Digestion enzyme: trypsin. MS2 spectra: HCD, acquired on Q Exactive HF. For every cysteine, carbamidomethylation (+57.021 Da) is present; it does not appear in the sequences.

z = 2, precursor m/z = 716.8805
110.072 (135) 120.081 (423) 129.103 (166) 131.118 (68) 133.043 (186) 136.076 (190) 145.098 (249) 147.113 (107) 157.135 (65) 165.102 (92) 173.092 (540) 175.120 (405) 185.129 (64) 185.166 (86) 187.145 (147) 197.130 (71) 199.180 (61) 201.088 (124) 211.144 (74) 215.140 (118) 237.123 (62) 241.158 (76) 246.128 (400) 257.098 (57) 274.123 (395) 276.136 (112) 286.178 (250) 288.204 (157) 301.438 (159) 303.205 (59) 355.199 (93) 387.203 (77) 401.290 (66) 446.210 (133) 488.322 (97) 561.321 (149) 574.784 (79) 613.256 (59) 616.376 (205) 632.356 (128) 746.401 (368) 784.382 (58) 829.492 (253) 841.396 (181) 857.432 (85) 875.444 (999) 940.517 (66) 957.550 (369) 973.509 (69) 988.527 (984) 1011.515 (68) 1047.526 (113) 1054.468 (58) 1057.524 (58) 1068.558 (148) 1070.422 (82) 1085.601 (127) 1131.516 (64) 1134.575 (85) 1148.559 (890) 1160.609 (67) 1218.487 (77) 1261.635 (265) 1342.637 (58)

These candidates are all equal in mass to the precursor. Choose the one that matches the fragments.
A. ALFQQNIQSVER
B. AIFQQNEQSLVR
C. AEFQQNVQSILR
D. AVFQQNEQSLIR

The answer is C.

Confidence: confident
Peak annotations:
120.081,imm F
173.092,a2+
175.120,y1+
201.088,b2+
288.204,y2+
401.290,y3+
488.322,y4+
616.376,y5+
829.492,y7+
940.517,y8-NH3+
957.550,y8+
1085.601,y9+